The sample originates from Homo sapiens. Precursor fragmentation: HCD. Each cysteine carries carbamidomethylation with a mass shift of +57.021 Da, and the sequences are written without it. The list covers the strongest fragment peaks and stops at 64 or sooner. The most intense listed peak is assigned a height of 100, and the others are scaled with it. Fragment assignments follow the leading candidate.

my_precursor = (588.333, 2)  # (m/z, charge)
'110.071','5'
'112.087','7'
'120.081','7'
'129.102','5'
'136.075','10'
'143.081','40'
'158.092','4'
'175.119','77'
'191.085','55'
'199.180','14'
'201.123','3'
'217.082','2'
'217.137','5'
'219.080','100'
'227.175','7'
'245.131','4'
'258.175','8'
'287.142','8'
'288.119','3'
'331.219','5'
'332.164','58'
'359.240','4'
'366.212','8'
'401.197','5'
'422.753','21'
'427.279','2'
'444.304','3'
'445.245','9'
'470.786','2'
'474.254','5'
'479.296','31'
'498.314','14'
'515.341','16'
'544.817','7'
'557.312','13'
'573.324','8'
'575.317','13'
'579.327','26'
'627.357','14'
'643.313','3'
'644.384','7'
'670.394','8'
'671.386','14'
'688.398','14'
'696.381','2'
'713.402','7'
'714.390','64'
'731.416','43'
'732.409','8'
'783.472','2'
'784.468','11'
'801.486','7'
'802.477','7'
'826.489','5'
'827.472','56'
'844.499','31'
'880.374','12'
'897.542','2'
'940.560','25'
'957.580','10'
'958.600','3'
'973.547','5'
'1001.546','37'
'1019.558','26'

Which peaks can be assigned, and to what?
112.087 [R-NH3 immonium], 158.092 [y1-NH3], 175.119 [y1], 191.085 [a2], 199.180 [IL-CO internal], 201.123 [LS internal], 217.082 [SE internal], 217.137 [MI-CO internal], 219.080 [b2], 227.175 [IL internal], 245.131 [MI internal], 288.119 [SEA internal], 331.219 [y2], 332.164 [b3], 366.212 [y6²⁺], 422.753 [y7²⁺], 427.279 [y3-NH3], 444.304 [y3], 445.245 [b4], 470.786 [y8-NH3²⁺], 479.296 [y8²⁺], 498.314 [y4-NH3], 515.341 [y4], 544.817 [y9²⁺], 579.327 [p-H2O²⁺], 627.357 [y5-NH3], 643.313 [b6-H2O], 644.384 [y5], 713.402 [y6-H2O], 714.390 [y6-NH3], 731.416 [y6], 826.489 [y7-H2O], 827.472 [y7-NH3], 844.499 [y7], 940.560 [y8-NH3], 957.580 [y8], 973.547 [a9], 1001.546 [b9]

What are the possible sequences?
SMILSEAIRR (confident, 99%)